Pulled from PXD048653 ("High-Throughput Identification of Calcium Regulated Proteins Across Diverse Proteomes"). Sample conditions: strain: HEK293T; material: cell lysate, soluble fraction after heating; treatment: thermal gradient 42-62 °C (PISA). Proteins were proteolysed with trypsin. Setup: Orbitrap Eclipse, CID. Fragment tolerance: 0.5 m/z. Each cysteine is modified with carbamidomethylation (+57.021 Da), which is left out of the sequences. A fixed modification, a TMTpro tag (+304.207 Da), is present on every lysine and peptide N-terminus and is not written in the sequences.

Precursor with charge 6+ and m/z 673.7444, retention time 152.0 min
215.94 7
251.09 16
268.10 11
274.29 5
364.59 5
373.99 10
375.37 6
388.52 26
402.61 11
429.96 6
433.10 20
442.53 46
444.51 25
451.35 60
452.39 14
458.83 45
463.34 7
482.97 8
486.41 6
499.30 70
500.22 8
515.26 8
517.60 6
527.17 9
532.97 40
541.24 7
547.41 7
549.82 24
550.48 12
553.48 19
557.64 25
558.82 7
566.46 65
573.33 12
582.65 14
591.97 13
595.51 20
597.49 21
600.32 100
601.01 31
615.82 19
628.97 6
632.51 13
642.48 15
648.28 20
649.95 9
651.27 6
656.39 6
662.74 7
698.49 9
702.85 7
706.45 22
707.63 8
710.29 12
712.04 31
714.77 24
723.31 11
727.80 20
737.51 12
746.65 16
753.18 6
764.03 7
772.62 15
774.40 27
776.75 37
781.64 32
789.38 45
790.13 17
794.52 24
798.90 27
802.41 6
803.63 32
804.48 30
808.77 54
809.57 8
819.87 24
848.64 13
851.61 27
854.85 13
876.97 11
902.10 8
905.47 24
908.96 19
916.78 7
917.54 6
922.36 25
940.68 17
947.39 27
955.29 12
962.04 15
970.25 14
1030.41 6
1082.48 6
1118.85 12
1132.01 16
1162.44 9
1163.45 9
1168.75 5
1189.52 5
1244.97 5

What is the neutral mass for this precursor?
Mass (neutral) 4036.423 Da, computed as (m/z − 1.00728) × 6.

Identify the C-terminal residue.
Lysine, symbol K.

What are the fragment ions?
451.35 y1, 442.53 y2(2+), 649.95 y6(2+), 955.29 y12(2+), 746.65 b4, 803.63 b5, 916.78 b6, 458.83 b6(2+), 499.30 y3(2+) or b2-H2O, 600.32 b3-H2O or y5(2+), 452.39 y1+i

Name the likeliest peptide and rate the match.
VLTQGINTPPVLVHNQLVLTPSIVTTNKK, high, 99%

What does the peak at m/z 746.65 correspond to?
You are looking at b4 at m/z 746.65, which corresponds to the first 4 residues (VLTQ), charge 1+.

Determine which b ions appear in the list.
b4, b5 and b6.